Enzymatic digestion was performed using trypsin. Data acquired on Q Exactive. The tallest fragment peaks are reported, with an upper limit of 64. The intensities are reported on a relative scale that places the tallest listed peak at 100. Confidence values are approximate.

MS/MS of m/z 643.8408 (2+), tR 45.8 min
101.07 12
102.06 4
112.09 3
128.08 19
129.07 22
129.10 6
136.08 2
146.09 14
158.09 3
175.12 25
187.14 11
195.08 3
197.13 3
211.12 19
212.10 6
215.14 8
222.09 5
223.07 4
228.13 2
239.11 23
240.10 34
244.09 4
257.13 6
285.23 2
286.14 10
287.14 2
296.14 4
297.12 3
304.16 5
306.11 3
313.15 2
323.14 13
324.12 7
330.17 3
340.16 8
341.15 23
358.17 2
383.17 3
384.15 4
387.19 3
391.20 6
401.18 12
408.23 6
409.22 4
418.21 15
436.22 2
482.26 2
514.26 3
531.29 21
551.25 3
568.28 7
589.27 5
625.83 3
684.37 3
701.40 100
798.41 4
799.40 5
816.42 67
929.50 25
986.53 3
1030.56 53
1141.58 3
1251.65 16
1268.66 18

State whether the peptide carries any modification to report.
No, none.

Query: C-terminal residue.
Residue: arginine (R).

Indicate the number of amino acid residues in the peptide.
It has 11 residues.

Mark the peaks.
a1: 101.07
E immonium: 102.06
R-NH3 immonium: 112.09
y1-NH3: 158.09
y1: 175.12
internal-TL-CO: 187.14
internal-TL-H2O: 197.13
internal-TL: 215.14
internal-IN: 228.13
b2-H2O: 239.11
b2-NH3: 240.10
internal-NE: 244.09
b2: 257.13
internal-LDG: 286.14
y2-NH3: 287.14
y2: 304.16
internal-TLD: 330.17
b3-H2O: 340.16
b3-NH3: 341.15
b3: 358.17
internal-TLDG: 387.19
y3-NH3: 401.18
y3: 418.21
y4-NH3: 514.26
y4: 531.29
b5-H2O: 568.28
y6-NH3: 684.37
y6: 701.40
y7-H2O: 798.41
y7-NH3: 799.40
y7: 816.42
y8: 929.50
y9: 1030.56
y10-NH3: 1141.58

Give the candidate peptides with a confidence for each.
QQTLDGLINER, 99%